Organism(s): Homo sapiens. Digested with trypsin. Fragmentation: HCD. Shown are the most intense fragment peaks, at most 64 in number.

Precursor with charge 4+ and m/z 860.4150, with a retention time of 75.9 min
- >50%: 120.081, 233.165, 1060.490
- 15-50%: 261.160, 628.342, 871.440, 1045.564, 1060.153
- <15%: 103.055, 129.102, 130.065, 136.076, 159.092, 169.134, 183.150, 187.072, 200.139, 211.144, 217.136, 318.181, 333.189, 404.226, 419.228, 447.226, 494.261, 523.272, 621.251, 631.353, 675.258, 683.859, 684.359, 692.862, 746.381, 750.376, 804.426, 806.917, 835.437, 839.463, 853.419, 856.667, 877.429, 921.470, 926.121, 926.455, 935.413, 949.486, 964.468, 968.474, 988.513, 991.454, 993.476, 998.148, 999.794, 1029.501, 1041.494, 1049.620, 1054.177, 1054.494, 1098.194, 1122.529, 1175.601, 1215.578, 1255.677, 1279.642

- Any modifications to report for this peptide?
  Yes, it bears carbamidomethylation on C13.

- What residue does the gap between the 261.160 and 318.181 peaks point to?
  The two peaks differ by 57.021; this matches glycine (G), residue mass 57.021.

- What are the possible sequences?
  FLGETDFAKGEWC[Carbamidomethyl]GVELDEPLGKNDGAVAGTR (0.99)

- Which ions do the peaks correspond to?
  1060.49 -> y30+++ isotope, 233.17 -> a2, 120.08 -> immonium F, 1060.15 -> y30+++, 261.16 -> b2, 628.34 -> y13++, 871.44 -> y17++, 949.49 -> y19++, 631.35 -> y7, 998.15 -> y28+++, 692.86 -> y14++, 806.92 -> y16++, 1255.68 -> y13, 1215.58 -> y23++, 318.18 -> b3, 750.38 -> y15++, 1029.50 -> y20++, 926.46 -> y26+++ isotope, 964.47 -> y27+++, 404.23 -> y4, 200.14 -> int. AK, 159.09 -> immonium W, 684.36 -> y14-H2O++ isotope, 683.86 -> y14-H2O++, 1122.53 -> y21++, 187.07 -> int. GE, 447.23 -> b4, 853.42 -> y24+++, 523.27 -> y11++, 419.23 -> y13+++, 746.38 -> y8, 926.12 -> y26+++, 211.14 -> int. PL, 183.15 -> int. PL-CO, 988.51 -> y10, 333.19 -> y3